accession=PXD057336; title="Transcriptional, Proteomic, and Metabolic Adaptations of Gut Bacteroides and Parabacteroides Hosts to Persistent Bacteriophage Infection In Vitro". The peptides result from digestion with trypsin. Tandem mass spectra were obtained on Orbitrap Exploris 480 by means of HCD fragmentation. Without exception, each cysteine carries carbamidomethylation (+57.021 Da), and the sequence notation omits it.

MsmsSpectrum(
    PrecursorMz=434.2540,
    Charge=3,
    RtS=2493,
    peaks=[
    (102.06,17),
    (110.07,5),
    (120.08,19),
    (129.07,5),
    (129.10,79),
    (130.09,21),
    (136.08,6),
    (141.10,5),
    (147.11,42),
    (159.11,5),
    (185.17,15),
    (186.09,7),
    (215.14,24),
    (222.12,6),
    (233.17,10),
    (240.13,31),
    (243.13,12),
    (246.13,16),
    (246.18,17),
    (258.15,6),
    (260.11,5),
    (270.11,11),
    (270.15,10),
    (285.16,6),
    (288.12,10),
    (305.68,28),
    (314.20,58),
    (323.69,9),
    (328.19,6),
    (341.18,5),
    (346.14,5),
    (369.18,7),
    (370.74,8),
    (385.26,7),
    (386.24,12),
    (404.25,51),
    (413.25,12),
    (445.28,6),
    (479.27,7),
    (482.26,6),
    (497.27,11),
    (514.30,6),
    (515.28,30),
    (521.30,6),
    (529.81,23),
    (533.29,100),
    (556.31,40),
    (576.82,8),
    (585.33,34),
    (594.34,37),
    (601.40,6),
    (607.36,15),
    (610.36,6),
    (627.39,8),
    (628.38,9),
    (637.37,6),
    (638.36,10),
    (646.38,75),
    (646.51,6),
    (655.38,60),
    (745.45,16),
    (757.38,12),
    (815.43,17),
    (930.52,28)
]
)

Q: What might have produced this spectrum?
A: LEKGQVLEGTVK (firm, 99%)

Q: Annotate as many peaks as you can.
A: 533.29 = y5; 129.10 = y1-H2O; 646.38 = y6; 655.38 = b6; 404.25 = y4; 147.11 = y1; 556.31 = b5; 594.34 = y11(2+); 585.33 = y11-H2O(2+); 515.28 = y5-H2O; 930.52 = y9; 215.14 = a2; 529.81 = y10(2+); 130.09 = y1-NH3; 246.18 = y2; 102.06 = immonium E; 745.45 = y7; 413.25 = int(KGQV); 386.24 = y4-H2O; 243.13 = b2; 270.11 = int(EGT-H2O); 270.15 = b5-NH3(2+); 288.12 = int(EGT); 638.36 = b6-NH3; 323.69 = y6(2+); 627.39 = a6; 186.09 = int(GQ); 258.15 = y5-H2O(2+); 285.16 = int(GQV); 637.37 = b6-H2O; 328.19 = b6(2+); 521.30 = y10-NH3(2+)

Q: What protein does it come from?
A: Small ribosomal subunit protein bS1 (BT_4345, Q89ZN2, Bacteroides thetaiotaomicron), residues 211 to 222; the same sequence is also encoded elsewhere (other genes: 9).

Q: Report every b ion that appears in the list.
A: b2, b5 and b6.

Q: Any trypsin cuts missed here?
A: 1 missed, following K3.